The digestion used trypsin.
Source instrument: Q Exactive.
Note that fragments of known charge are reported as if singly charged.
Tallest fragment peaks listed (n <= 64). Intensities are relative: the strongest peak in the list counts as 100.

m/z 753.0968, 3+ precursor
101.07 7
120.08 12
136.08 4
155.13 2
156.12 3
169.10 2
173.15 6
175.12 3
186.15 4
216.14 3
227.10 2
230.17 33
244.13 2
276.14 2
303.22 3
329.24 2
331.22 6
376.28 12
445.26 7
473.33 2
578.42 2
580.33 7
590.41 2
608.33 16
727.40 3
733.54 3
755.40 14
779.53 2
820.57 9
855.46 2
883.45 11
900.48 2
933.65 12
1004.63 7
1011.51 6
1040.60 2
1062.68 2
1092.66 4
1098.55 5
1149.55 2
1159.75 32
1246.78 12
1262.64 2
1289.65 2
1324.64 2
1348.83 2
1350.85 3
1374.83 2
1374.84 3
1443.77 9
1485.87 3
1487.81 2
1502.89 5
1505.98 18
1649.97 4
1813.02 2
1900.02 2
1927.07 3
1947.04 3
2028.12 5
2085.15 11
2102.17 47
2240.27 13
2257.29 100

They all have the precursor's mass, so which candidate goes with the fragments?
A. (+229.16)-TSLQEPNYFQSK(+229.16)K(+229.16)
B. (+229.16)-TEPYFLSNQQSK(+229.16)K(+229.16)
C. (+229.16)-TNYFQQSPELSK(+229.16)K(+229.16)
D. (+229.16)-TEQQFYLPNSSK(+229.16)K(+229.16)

(+229.16)-TNYFQQSPELSK(+229.16)K(+229.16), candidate C.

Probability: 0.99
Annotation:
Imm-Q: 101.07
Imm-F: 120.08
Imm-Y: 136.08
tag ion: 230.17
a1: 303.22
b1: 331.22
y1: 376.28
b2: 445.26
a3: 580.33
b3: 608.33
a4: 727.40
y2: 733.54
b4: 755.40
y3: 820.57
a5: 855.46
b5: 883.45
y4: 933.65
b6: 1011.51
b7: 1098.55
y6: 1159.75
y7: 1246.78
b9: 1324.64
y8: 1374.84
y9-NH3: 1485.87
y9: 1502.89
y10: 1649.97
y11: 1813.02
y12: 1927.07
parent: 2257.29